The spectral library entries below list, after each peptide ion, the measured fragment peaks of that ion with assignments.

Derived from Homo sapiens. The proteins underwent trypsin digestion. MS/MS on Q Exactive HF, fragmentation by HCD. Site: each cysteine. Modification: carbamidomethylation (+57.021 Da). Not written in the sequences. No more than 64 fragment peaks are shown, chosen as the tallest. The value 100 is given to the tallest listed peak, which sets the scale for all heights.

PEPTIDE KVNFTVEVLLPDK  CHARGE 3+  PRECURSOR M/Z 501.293
102.055 | 25 = imm(E)
110.072 | 8
120.081 | 37 = imm(F)
129.103 | 25 = y1-18
130.065 | 5
130.086 | 11 = y1-17
136.076 | 28
147.113 | 28 = y1
159.092 | 5
167.082 | 15
169.097 | 15
173.129 | 5 = internal TV-28
175.119 | 16
183.113 | 8 = internal TV-18
183.150 | 7
185.092 | 10 = internal PD-28
185.165 | 11 = internal VL-28
199.181 | 37 = internal LL-28
200.181 | 5
201.124 | 16 = internal TV
213.086 | 6 = internal PD
213.160 | 9 = internal VL
214.119 | 18 = internal VN
217.134 | 5
227.176 | 6 = internal LL
229.119 | 10 = internal VE
233.096 | 14
243.079 | 6
243.134 | 6
261.090 | 10
262.140 | 10 = y2
286.662 | 6 = b5-18^2+
303.388 | 9
303.428 | 8
341.183 | 5 = y3-18
342.146 | 6
359.193 | 100 = y3
361.192 | 5
385.257 | 10
401.288 | 13
472.276 | 28 = y4
489.280 | 7 = b4
530.331 | 22
563.348 | 11
572.323 | 16 = b5-18
585.364 | 21 = y5
590.336 | 16 = b5
629.380 | 8
643.413 | 36
676.435 | 7
684.433 | 18 = y6
689.397 | 14 = b6
721.522 | 5
733.402 | 7
742.483 | 20
772.373 | 5
774.370 | 17
775.361 | 8
789.513 | 12
813.471 | 15 = y7
818.438 | 16 = b7
903.552 | 12
917.508 | 7 = b8
918.498 | 6
Confidence: very high

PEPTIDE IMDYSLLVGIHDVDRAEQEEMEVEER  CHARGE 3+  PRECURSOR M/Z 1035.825
136.076 | 14 = imm(Y)
138.056 | 9
169.134 | 17
175.119 | 26 = y1
207.113 | 11
215.139 | 17
216.554 | 23
216.581 | 19
217.138 | 25 = a2
230.114 | 9
235.107 | 42
245.132 | 8 = b2
303.075 | 10
303.112 | 8
304.163 | 9 = y2
348.192 | 32
360.156 | 19 = b3
419.227 | 10
508.270 | 11
630.324 | 8
705.357 | 12
723.334 | 8 = b6
767.853 | 8 = y12^2+
810.349 | 29
838.393 | 11
853.393 | 9
874.888 | 9 = y14^2+
901.902 | 10
916.452 | 8
932.410 | 11 = y15^2+
947.405 | 13
954.444 | 18 = y24^3+
1000.947 | 22 = y16^2+
1001.436 | 26
1032.489 | 9
1051.494 | 9
1057.492 | 10 = y17^2+
1057.978 | 13
1083.473 | 18
1084.485 | 23
1085.989 | 62 = y18^2+
1124.994 | 9
1135.530 | 59 = y19^2+
1136.508 | 24
1154.518 | 14
1155.519 | 15
1180.536 | 8
1192.082 | 36 = y20^2+
1192.565 | 34
1248.607 | 16 = y21^2+
1292.117 | 26 = y22^2+
1364.652 | 26 = y23-18^2+
1365.654 | 45
1419.684 | 11
1421.679 | 36
1422.675 | 100 = y24-17^2+
1424.651 | 11
1431.164 | 18 = y24^2+
1432.151 | 28
1529.766 | 10
1533.708 | 9
1550.726 | 17
1651.792 | 22
1722.803 | 14
Confidence: very high

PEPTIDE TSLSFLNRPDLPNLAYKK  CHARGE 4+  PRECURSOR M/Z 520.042
104.053 | 15
116.071 | 7
120.081 | 31 = imm(F)
129.103 | 36 = y1-18
130.086 | 7 = y1-17
136.076 | 45 = imm(Y)
141.102 | 11
143.082 | 5
147.113 | 12 = y1
159.114 | 4
161.092 | 19 = a2
167.056 | 6
169.098 | 15
173.129 | 30
175.120 | 6
189.087 | 13 = b2
201.124 | 13
206.100 | 20
207.113 | 15
235.109 | 6
249.160 | 49
251.122 | 96
275.172 | 5
275.209 | 6 = y2
277.155 | 18
279.116 | 14
282.182 | 4
284.161 | 5 = b3-18
292.166 | 6
299.062 | 17
300.063 | 17
303.075 | 6
360.191 | 8
378.202 | 6
380.722 | 100
416.036 | 7
417.251 | 6 = y7^2+
438.273 | 6 = y3
454.256 | 5
479.261 | 13
492.294 | 12
509.309 | 8 = y4
511.296 | 7
563.331 | 34
592.345 | 25
596.315 | 5
614.335 | 5
662.400 | 15
663.387 | 27
714.907 | 8 = y12^2+
715.407 | 9 = y12^2+ isotope
736.439 | 4 = y6
760.436 | 98
763.447 | 67
771.447 | 13 = y13^2+
771.943 | 14 = y13^2+ isotope
828.484 | 5
830.402 | 7
833.492 | 6 = y7
844.975 | 8 = y14^2+
845.477 | 9 = y14^2+ isotope
876.524 | 6
888.497 | 19 = y15^2+
943.498 | 4
Confidence: very high

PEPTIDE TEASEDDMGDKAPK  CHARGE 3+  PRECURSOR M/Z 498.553
101.071 | 13
102.056 | 35 = imm(E)
110.072 | 32
116.071 | 25
119.082 | 21
129.103 | 41 = y1-18
130.086 | 16 = y1-17
136.076 | 22
140.071 | 23
141.065 | 15
143.082 | 22
147.113 | 26 = y1
158.092 | 15
159.077 | 24
159.113 | 67
161.092 | 25
168.065 | 18
173.092 | 13
173.128 | 17
175.119 | 48
185.092 | 19
187.108 | 31
189.088 | 45
201.123 | 12
203.103 | 100 = a2
215.140 | 24
216.252 | 26
216.278 | 24
217.081 | 15
230.114 | 26
231.098 | 55 = b2
239.114 | 14
244.166 | 40 = y2
355.174 | 49
405.699 | 38
433.233 | 21
488.746 | 35
489.741 | 18
495.615 | 12
501.244 | 14
505.960 | 18
506.295 | 28
519.296 | 23
529.643 | 25
544.632 | 14
557.635 | 20
567.987 | 31
568.319 | 46
572.283 | 56
590.994 | 19
596.764 | 32 = y11^2+
601.010 | 25
603.320 | 18
615.346 | 30 = y6
632.279 | 23 = y12^2+
652.339 | 13
709.342 | 28
746.382 | 12 = y7
766.384 | 61
810.389 | 46
812.376 | 20
861.403 | 12 = y8
893.393 | 14
976.435 | 23 = y9
Confidence: very high